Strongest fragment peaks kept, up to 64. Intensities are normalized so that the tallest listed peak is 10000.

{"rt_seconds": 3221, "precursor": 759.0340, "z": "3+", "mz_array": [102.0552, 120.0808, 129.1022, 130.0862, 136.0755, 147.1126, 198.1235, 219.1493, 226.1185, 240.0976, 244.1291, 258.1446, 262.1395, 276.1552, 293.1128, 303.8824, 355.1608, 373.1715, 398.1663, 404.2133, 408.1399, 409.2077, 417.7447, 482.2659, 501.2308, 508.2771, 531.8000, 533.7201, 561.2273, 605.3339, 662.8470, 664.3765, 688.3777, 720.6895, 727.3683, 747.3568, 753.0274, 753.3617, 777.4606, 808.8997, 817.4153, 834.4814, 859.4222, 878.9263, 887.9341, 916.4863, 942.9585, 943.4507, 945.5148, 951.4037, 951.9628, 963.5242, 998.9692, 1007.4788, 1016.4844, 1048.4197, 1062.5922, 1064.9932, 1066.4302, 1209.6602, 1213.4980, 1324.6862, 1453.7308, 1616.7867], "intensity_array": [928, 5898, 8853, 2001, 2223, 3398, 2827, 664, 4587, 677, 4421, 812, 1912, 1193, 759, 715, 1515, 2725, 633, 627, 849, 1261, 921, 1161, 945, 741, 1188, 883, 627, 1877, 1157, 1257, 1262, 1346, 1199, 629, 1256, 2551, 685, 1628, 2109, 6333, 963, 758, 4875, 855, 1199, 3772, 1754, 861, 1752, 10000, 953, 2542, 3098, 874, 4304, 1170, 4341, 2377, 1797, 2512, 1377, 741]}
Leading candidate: N[Deamidated]KEQGTYEDFVEGLRVFDK
Confidence: firm
Modifications: deamidation on N1; Monoisotopic mass: 2274.0804 Da; Mass error: -0.1 ppm; Bond coverage: 18 of 18; Protein: Myosin light chain 4 (MYL4, P12829); Protein positions: 126-144
Fragment assignments: 147.1126 y1+, 262.1395 y2+, 409.2077 y3+, 508.2771 y4+, 664.3765 y5+, 777.4606 y6+, 834.4814 y7+, 417.7447 y7++, 963.5242 y8+, 482.2659 y8++, 1062.5922 y9+, 531.8000 y9++, 1209.6602 y10+, 605.3339 y10++, 1324.6862 y11+, 662.8470 y11++, 1453.7308 y12+, 727.3683 y12++, 1616.7867 y13+, 808.8997 y13++, 859.4222 y14++, 887.9341 y15++, 951.9628 y16++, 1016.4844 y17++, 720.6895 y18+++, 244.1291 b2+, 373.1715 b3+, 501.2308 b4+, 951.4037 b8+, 1066.4302 b9+, 533.7201 b9++, 1213.4980 b10+, 1007.4788 b17++, 1064.9932 b18++, 129.1022 y1-H2O+, 130.0862 y1-NH3+, 945.5148 y8-H2O+, 878.9263 y15-H2O++, 942.9585 y16-H2O++, 943.4507 y16-NH3++, 226.1185 b2-H2O+, 355.1608 b3-H2O+, 1048.4197 b9-H2O+, 998.9692 b17-NH3++, 753.0274 precursor-H2O+++, 753.3617 precursor-NH3+++, 258.1446 int(KE), 293.1128 int(YE), 408.1399 int(YED), 102.0552 Imm-E, 120.0808 Imm-F, 136.0755 Imm-Y

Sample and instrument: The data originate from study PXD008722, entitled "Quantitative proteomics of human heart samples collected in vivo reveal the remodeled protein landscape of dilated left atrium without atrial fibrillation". The sample was prepared from Homo sapiens. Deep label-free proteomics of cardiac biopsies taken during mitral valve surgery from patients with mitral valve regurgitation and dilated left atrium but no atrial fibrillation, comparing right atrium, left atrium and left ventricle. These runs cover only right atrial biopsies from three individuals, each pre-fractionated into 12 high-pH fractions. Experimental condition: material: right atrium biopsy; clinical group: mitral valve regurgitation; fraction: 8. The sample was digested using trypsin. These are HCD spectra acquired on Q Exactive.